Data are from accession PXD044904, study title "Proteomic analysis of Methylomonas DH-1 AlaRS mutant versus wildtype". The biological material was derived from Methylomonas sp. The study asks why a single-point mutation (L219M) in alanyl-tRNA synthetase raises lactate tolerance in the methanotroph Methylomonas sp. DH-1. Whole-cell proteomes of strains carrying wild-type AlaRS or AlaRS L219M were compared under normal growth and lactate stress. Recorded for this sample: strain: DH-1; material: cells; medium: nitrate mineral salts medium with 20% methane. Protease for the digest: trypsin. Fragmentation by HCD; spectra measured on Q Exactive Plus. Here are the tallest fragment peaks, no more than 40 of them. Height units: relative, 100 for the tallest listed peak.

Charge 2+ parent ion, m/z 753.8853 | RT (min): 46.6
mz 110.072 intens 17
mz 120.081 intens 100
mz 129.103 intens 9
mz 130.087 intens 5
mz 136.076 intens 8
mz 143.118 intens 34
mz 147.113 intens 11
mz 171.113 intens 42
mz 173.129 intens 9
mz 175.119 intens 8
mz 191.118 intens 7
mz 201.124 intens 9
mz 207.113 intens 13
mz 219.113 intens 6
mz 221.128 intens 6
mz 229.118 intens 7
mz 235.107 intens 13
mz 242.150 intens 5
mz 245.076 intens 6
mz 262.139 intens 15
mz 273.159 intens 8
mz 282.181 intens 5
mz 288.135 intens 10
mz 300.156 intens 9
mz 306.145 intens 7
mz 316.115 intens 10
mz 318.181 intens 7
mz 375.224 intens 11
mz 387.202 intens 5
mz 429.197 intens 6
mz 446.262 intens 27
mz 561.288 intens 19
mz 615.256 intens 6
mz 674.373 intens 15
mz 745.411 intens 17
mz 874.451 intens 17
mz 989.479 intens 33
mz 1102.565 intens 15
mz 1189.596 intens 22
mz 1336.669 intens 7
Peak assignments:
- imm F, 120.081
- b2+, 171.113
- a2+, 143.118
- y9+, 989.479
- y4+, 446.262
- y11+, 1189.596
- y5+, 561.288
- y8+, 874.451
- y7+, 745.411
- y6+, 674.373
- y2+, 262.139
- y10+, 1102.565
- int. FS-CO, 207.113
- int. FS, 235.107
- y1+, 147.113
- y3+, 375.224
- int. AFS-H2O, 288.135
- int. DEA, 316.115
- int. ALD, 300.156
- y1-H2O+, 129.103
- int. SL-CO, 173.129
- int. SL, 201.124
- int. AFS, 306.145
- int. AF-CO, 191.118
- y12+, 1336.669
- b3+, 318.181
- int. LD, 229.118
- int. AF, 219.113
- int. LDEA, 429.197
- int. DE, 245.076
- y1-NH3+, 130.087
- b4-H2O+, 387.202
Peptide call: VAFSLDEALDALDK
Assignment confidence: 99%
Other contenders: n/a
Modified residues: none; Chemical formula: C67H107N15O24; Monoisotopic mass: 1505.7613 Da; Precursor mass error: -3.5 ppm; Matched intensity: 89%; Precursor neutral mass: 1505.756 Da